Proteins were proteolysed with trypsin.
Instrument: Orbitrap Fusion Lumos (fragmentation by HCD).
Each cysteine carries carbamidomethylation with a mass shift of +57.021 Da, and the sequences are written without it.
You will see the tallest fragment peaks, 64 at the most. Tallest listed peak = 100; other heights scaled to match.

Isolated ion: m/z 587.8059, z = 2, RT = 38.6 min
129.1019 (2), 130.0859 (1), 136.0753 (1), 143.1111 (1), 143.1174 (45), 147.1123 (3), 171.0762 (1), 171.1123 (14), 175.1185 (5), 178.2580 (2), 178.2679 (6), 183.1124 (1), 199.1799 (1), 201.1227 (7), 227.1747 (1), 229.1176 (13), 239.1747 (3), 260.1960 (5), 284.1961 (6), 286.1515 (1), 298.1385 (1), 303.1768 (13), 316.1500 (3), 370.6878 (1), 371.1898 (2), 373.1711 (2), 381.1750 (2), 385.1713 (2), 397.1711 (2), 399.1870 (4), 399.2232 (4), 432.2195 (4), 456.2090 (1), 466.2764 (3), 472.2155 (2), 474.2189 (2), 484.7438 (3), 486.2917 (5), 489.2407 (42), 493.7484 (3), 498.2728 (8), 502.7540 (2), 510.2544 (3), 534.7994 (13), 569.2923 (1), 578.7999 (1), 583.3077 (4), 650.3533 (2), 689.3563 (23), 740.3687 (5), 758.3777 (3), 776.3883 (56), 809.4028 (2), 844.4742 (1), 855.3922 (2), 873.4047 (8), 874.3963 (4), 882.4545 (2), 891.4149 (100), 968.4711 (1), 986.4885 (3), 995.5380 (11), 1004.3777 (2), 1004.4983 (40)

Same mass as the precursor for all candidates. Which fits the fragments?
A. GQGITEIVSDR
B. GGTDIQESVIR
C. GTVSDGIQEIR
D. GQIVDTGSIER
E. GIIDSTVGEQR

Option E, GIIDSTVGEQR.

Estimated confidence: 0.99
Peak assignments:
m/z 175.1185: y1 +R
m/z 303.1768: y2 +Q
m/z 432.2195: y3 +E
m/z 489.2407: y4 +G
m/z 689.3563: y6 +TV
m/z 776.3883: y7 +S
m/z 891.4149: y8 +D
m/z 1004.4983: y9 +I
m/z 502.7540: y9++
m/z 171.1123: b2 +GI
m/z 284.1961: b3 +I
m/z 399.2232: b4 +D
m/z 286.1515: y2-NH3
m/z 472.2155: y4-NH3
m/z 758.3777: y7-H2O
m/z 873.4047: y8-H2O
m/z 874.3963: y8-NH3
m/z 986.4885: y9-H2O
m/z 493.7484: y9-H2O++
m/z 569.2923: b6-H2O
m/z 143.1174: a2
m/z 578.7999: precursor-H2O++
m/z 183.1124: int(TV-H2O)
m/z 199.1799: int(II-CO)
m/z 201.1227: int(TV)
m/z 227.1747: int(II)
m/z 229.1176: int(ID)
m/z 298.1385: int(IDS-H2O)
m/z 316.1500: int(IDS)